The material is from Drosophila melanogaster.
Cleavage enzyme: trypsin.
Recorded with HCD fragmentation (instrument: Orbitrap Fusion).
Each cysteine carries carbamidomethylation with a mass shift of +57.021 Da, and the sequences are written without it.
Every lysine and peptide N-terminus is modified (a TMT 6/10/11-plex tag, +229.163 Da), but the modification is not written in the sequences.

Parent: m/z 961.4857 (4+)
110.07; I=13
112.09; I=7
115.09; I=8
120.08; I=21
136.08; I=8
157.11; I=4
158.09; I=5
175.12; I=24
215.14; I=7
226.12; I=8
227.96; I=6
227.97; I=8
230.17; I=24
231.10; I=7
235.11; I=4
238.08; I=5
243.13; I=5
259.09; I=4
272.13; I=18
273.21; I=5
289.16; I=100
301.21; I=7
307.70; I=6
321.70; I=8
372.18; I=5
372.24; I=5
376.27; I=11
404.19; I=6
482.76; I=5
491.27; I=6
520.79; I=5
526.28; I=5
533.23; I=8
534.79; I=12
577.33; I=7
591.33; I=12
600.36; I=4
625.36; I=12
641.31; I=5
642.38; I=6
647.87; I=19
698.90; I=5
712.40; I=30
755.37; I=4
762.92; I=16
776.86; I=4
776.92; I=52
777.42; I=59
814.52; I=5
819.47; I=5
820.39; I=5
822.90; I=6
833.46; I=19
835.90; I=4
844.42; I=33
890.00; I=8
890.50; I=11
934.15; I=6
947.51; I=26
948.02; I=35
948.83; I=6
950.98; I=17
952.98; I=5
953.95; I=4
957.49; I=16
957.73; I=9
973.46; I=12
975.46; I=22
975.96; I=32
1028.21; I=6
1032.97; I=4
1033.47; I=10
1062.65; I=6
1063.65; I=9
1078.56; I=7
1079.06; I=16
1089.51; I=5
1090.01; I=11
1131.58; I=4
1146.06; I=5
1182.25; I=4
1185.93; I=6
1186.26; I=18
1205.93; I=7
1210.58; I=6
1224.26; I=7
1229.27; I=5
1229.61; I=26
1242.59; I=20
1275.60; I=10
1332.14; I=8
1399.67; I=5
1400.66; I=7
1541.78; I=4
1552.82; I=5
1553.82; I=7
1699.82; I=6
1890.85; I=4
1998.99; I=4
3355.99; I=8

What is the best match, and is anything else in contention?
AANRPQNSLLEEILDFDSTTRPTAPITEEDNR
Estimated probability: 0.99

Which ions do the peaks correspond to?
{"y1": 175.12, "y2": 289.16, "y3": 404.19, "y4": 533.23, "y8": 973.46, "y11": 1242.59, "y15++": 844.42, "y17++": 975.46, "y18++": 1032.97, "y19++": 1089.51, "y20++": 1146.06, "y21++": 1210.58, "b1": 301.21, "b2": 372.24, "b4": 642.38, "b4++": 321.70, "b7++": 491.27, "b8++": 534.79, "b9++": 591.33, "b10++": 647.87, "b11++": 712.40, "b12": 1552.82, "b12++": 776.92, "b13++": 833.46, "b14++": 890.00, "b15++": 947.51, "b17++": 1078.56, "y1-H2O": 157.11, "y1-NH3": 158.09, "y2-NH3": 272.13, "y15-NH3++": 835.90, "b4-NH3": 625.36, "b7-NH3++": 482.76, "b8-NH3++": 526.28, "a1": 273.21, "internal IT": 215.14, "internal PQ": 226.12, "internal TE": 231.10, "internal LE": 243.13, "internal EE": 259.09, "internal LEE": 372.18, "imm(R-NH3)": 112.09, "imm(F)": 120.08, "cleaved tag": 230.17, "b12++ isotope": 777.42, "b14++ isotope": 890.50, "b15++ isotope": 948.02, "y17++ isotope": 975.96, "y18++ isotope": 1033.47, "b17++ isotope": 1079.06, "y19++ isotope": 1090.01, "b12 isotope": 1553.82}

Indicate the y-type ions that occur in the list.
y1, y2, y3, y4, y8, y11, y15, y17, y18, y19, y20 and y21.

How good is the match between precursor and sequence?
Calculation gives m/z 961.4894, hence an error of -3.9 ppm.

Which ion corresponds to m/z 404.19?
What appears at m/z 404.19 is y3, namely the last 3 residues (DNR), charge 1+.

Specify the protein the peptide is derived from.
U3 small nucleolar ribonucleoprotein protein MPP10 (Dmel\CG13097, Q9VLK1), residues 372 to 403.